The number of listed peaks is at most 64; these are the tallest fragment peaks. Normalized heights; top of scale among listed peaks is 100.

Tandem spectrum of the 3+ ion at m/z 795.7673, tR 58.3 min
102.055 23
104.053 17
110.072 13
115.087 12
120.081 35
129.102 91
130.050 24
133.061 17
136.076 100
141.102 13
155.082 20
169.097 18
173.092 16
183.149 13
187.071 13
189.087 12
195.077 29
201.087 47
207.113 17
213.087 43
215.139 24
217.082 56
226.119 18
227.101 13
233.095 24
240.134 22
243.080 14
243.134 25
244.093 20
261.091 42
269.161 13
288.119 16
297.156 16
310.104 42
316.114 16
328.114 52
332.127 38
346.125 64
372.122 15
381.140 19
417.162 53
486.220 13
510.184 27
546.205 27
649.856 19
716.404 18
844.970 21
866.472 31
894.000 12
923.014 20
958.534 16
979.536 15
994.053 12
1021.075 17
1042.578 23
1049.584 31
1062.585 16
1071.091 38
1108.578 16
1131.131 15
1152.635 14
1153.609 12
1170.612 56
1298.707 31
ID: LEDQIVAANPLLEAYGNAKTVR [90%]
Mods: none; Theoretical neutral mass: 2384.2700 Da; Matched intensity: 15%; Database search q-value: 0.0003; Precursor neutral mass: 2384.280 Da; Order not fixed by the main ion series: L1-E2, D3-Q4, V6-N9, P10-L12, A14-R22
Assigned peaks: 979.54 [y_9]; 1108.58 [y_10]; 716.40 [y_13++]; 894.00 [y_17++]; 243.13 [b_2]; 486.22 [b_4]; 215.14 [a_2]; 102.06 [imm. E]; 136.08 [imm. Y]

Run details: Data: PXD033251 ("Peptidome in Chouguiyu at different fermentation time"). This one is from Siniperca chuatsi. Recorded for this sample: material: fermented fish (Chouguiyu); treatment: spontaneous fermentation; time: 8 days fermentation; extract: peptide extract (0.01 M HCl, ethanol deproteinised). Keep in mind that nobody digested this sample with a protease before measuring it. MS2 spectra: HCD, acquired on Q Exactive HF.